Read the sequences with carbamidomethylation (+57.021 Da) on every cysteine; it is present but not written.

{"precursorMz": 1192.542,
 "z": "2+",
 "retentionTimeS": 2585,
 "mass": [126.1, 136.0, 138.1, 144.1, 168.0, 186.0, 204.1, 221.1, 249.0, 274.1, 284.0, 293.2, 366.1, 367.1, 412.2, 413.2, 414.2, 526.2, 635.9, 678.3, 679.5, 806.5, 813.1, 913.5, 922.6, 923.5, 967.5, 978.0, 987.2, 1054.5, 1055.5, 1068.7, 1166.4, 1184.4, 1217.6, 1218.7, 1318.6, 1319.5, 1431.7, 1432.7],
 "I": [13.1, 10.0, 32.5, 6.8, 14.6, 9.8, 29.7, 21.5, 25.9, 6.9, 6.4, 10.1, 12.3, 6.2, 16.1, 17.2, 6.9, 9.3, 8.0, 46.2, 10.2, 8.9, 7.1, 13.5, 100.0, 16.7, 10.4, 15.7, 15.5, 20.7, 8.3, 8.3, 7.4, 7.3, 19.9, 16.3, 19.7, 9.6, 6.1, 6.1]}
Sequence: not identified
Precursor neutral mass: 2383.069 Da

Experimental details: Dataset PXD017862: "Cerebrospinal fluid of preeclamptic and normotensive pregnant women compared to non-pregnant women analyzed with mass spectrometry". Sample source (organism): Homo sapiens. The sample: material: cerebrospinal fluid; clinical group: non-pregnant. Protease for the digest: trypsin. Tandem mass spectra were obtained on Orbitrap Fusion Lumos by means of HCD fragmentation. Fragment tolerance: 0.5 m/z.